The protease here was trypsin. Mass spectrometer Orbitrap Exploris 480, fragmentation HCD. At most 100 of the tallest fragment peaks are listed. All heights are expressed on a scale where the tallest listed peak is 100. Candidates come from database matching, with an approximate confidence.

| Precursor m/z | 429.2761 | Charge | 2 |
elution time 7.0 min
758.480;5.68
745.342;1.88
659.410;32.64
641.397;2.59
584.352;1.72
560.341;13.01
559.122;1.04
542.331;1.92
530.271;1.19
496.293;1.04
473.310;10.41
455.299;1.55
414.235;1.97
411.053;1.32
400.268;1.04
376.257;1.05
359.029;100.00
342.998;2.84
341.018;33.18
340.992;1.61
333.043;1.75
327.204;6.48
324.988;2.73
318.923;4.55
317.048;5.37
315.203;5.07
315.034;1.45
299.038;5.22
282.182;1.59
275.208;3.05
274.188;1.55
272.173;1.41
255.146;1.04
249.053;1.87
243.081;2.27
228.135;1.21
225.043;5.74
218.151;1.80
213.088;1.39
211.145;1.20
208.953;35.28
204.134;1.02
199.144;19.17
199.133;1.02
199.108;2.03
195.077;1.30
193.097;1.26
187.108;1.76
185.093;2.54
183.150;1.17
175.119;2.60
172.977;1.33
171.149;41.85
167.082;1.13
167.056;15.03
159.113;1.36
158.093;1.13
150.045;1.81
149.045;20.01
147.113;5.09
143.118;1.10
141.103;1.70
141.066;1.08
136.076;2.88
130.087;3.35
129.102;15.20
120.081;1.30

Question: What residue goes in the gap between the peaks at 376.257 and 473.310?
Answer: Observed difference: 97.053. Matching residue: proline (P). Residue mass: 97.053.

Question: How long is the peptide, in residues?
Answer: It has 8 residues.

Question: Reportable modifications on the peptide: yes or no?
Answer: Nope.

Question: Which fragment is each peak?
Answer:
y_1	147.113
y_2	275.208
y_3	376.257
y_4	473.310
y_5	560.341
y_6	659.410
y_7	758.480
b_2	199.144
y_1-18	129.102
y_1-17	130.087
y_4-18	455.299
y_5-18	542.331
y_6-18	641.397
a_2	171.149
internal PTK	327.204
internal SPTK	414.235

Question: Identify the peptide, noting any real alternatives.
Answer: VVVSPTKK
ID confidence: 0.99
Other contenders: none in contention

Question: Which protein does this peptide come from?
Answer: Nucleolin (NCL, P19338), residues 64 to 71.

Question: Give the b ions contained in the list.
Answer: b2.